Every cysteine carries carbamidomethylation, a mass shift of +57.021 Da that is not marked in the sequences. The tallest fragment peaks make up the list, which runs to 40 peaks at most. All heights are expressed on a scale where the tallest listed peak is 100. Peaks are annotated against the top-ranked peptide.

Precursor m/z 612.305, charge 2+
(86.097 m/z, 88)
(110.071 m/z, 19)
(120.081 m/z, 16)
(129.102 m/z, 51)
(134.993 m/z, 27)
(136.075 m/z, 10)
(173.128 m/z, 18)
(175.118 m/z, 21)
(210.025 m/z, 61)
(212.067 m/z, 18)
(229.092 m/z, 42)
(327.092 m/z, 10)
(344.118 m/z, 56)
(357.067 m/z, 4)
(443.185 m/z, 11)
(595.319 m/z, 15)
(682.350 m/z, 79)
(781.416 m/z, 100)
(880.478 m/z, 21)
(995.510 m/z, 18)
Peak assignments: [(175.118, "y1"), (595.319, "y5"), (682.350, "y6"), (781.416, "y7"), (880.478, "y8"), (995.510, "y9"), (229.092, "b2"), (344.118, "b3"), (443.185, "b4"), (212.067, "b2-NH3"), (327.092, "b3-NH3"), (86.097, "Imm-L/I"), (136.075, "Imm-Y")]
Top candidate: NNN(+0.98)VVSSIYGR (secure)
Elemental formula: C51H82N16O19 | Monoisotopic mass: 1222.5942 Da | Bond coverage: 6 of 10 | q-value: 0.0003 | Protein match: Glyceraldehyde-3-phosphate dehydrogenase (gapB, Q88KZ0) | Observed mass: 1222.595 Da

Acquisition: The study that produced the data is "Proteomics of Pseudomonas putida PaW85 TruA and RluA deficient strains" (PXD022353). This one is from Pseudomonas putida KT2440. Recorded for this sample: strain: PaW85 (KT2440 isogenic); material: whole cells; genotype: wild type; medium: M9 glucose + casamino acids; time: mid-log phase. enzyme=trypsin. Source instrument: LTQ Orbitrap XL.